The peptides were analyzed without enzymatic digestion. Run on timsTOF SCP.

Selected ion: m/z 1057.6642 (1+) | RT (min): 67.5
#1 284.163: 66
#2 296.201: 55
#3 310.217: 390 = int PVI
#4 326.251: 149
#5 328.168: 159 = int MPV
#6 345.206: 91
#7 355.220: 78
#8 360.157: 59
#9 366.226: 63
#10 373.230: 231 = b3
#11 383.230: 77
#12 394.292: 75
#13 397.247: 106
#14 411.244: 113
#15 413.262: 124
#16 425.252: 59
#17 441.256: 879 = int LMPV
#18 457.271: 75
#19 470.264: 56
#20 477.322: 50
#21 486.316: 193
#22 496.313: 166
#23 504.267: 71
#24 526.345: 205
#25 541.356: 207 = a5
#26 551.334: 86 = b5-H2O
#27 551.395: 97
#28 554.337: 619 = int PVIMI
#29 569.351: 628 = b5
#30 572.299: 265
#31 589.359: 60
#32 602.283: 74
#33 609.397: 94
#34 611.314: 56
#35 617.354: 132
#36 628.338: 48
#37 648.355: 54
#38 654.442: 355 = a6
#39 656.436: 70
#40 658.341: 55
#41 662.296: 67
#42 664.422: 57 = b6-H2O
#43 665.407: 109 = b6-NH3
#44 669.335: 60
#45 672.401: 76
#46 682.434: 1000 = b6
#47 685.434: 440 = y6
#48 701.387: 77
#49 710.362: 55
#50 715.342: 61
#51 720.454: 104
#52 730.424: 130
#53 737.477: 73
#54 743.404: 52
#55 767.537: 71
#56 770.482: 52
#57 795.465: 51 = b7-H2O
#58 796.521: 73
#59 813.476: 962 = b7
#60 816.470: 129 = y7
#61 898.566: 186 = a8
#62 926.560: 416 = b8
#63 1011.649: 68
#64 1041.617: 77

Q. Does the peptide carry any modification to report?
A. No modification to report.

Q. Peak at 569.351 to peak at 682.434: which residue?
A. The distance between the peaks is 113.083, which fits the residue mass of leucine or isoleucine (L/I), 113.084.

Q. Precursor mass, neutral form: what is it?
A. Multiplying (m/z − 1.00728) by 1 gives a neutral mass of 1056.657 Da.

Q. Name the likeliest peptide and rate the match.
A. KLMPVIMII (99%)

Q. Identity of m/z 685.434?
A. For m/z 685.434, the assignment is y6: the last 6 residues (PVIMII), charge 1+.

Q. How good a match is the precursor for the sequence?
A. Calculated m/z: 1057.6512; error: +12.3 ppm.